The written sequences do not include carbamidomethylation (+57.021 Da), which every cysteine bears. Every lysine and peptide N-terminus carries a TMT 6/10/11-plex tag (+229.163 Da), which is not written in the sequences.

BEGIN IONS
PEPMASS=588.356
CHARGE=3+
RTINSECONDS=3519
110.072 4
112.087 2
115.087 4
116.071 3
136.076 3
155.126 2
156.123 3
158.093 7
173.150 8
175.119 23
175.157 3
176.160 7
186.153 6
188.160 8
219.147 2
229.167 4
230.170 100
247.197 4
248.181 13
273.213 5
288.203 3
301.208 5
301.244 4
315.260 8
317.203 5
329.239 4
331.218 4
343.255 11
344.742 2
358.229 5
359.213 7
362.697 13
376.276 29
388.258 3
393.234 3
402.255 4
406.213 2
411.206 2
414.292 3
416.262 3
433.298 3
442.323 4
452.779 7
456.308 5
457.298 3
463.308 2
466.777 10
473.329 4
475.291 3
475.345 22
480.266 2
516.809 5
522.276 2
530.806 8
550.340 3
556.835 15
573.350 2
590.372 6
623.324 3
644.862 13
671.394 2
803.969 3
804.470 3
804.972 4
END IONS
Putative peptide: EKSEQIDVK (99%)
Monoisotopic mass: 1762.0445 Da; Intensity explained: 45%; Bond coverage: 7 of 8; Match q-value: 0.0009; Protein: Chaperone protein dnaK (dnaK, Q4G366)
Peak identities:
- 230.170: cleaved tag
- 331.218: a1+
- 359.213: b1+
- 376.276: y1+
- 402.255: b3++
- 416.262: y5++
- 466.777: b4++
- 475.345: y2+
- 530.806: b5++
- 573.350: y3-NH3+
- 590.372: y3+
- 644.862: b7++

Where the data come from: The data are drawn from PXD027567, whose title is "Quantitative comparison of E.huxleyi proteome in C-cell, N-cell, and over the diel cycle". Taxonomy: Emiliania huxleyi. Proteins were proteolysed with trypsin. How were the spectra acquired? On Q Exactive HF, using HCD.